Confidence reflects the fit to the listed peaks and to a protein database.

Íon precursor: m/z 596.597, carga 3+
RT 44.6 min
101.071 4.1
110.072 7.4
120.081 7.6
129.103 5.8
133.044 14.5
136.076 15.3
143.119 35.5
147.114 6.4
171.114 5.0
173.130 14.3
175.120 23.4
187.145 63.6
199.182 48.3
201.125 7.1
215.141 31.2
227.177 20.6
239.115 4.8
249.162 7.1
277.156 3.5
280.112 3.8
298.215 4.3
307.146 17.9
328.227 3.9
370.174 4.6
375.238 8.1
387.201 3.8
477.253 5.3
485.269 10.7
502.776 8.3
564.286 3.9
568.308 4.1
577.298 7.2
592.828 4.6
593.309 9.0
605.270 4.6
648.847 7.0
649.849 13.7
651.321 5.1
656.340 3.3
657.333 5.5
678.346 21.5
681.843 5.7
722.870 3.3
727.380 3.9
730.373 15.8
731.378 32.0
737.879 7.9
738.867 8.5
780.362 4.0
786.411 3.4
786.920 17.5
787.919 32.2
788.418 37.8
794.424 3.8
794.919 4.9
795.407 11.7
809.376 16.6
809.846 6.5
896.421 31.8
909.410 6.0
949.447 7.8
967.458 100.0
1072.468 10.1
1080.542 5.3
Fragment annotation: 147.114 -> y1 +K, 307.146 -> y2 +C[+57.0215], 477.253 -> y4 +GI, 564.286 -> y5 +S, 651.321 -> y6 +S, 780.362 -> y7 +E, 909.410 -> y8 +E, 1072.468 -> y9 +Y, 605.270 -> y10^2 +H, 171.114 -> b2 +GL, 129.103 -> y1-H2O, 143.119 -> a2, 110.072 -> Imm-H, 120.081 -> Imm-F, 133.044 -> Imm-C(cam), 136.076 -> Imm-Y
Possible sequences:
1. GLC[+57.0215]FTHYEESSGIC[+57.0215]K, 99%
PTMs: carbamidomethylation on C3 and carbamidomethylation on C14
Molecular formula: C76H114N20O26S2
Theoretical neutral mass: 1786.7655 Da
Explained intensity: 18%
Cleavages seen: 10 of 14
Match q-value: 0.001
Neutral mass: 1786.769 Da
Order not shown by the fragments: G1-L2, C3-T5, G12-I13

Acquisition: The sample is from Zalophus californianus. Experimental condition: material: plasma, undepleted. Proteolysis was carried out with trypsin. Tandem mass spectra were obtained on Orbitrap Fusion Lumos.